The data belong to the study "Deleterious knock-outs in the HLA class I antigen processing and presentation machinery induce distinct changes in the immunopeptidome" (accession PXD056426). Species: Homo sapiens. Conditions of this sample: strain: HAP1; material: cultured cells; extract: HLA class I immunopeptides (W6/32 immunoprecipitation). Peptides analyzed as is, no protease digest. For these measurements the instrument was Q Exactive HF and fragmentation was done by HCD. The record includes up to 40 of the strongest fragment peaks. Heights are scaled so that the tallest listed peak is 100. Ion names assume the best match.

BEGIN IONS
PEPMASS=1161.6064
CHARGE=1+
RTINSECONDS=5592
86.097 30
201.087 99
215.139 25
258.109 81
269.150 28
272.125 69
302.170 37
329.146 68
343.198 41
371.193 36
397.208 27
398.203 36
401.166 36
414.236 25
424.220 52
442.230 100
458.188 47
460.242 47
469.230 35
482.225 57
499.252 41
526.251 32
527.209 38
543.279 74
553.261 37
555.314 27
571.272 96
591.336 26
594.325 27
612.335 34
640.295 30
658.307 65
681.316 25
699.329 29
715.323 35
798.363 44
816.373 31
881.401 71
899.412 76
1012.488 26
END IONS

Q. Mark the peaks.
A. 591.336 y6 | 201.087 b2 +AE | 272.125 b3 +A | 401.166 b4 +E | 458.188 b5 +G | 571.272 b6 +L | 658.307 b7 +S | 715.323 b8 +G | 816.373 b9 +T | 553.261 b6-H2O | 640.295 b7-H2O | 798.363 b9-H2O | 899.412 b10-H2O | 1012.488 b11-H2O | 543.279 a6 | 215.139 int TL | 258.109 int AEG | 371.193 int AEGL | 86.097 Imm-L/I

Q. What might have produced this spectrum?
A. {"AEAEGLSGTTLL": "99%"}

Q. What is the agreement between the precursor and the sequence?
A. Referenced to the computed m/z of 1161.5998, the error is +5.7 ppm.